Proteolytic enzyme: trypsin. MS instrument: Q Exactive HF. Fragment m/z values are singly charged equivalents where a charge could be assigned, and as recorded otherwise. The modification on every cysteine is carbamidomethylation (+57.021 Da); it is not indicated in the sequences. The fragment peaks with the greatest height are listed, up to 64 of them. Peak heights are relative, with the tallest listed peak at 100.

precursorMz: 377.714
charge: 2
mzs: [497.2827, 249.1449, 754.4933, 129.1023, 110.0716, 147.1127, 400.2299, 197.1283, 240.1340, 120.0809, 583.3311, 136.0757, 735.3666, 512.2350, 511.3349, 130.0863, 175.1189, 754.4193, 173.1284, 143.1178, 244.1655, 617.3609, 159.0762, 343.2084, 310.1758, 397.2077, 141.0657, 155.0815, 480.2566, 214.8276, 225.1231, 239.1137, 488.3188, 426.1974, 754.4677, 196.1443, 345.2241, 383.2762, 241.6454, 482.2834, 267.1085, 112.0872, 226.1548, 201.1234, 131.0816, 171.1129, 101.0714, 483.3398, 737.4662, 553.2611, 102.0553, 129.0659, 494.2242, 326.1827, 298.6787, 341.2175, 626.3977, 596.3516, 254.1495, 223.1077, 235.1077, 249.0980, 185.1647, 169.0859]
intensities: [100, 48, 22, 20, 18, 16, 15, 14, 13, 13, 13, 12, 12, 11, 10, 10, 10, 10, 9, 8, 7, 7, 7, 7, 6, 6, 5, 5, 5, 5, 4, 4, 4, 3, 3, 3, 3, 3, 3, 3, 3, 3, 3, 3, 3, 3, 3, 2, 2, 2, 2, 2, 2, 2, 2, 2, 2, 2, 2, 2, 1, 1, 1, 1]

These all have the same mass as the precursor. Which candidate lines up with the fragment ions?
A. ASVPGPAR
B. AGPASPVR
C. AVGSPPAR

The answer is A. The b and y ions that match come to 8 for A, 2 for B and 3 for C.

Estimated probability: 99%
Interpreted peaks:
m/z 175.1189: y1
m/z 343.2084: y3
m/z 400.2299: y4
m/z 497.2827: y5
m/z 249.1449: y5^2+
m/z 596.3516: y6
m/z 298.6787: y6^2+
m/z 159.0762: b2
m/z 326.1827: y3-NH3
m/z 480.2566: y5-NH3
m/z 141.0657: b2-H2O
m/z 240.1340: b3-H2O
m/z 131.0816: a2
m/z 754.4193: precursor
m/z 155.0815: int. PG
m/z 197.1283: int. VP
m/z 254.1495: int. VPG
m/z 112.0872: imm(R-NH3)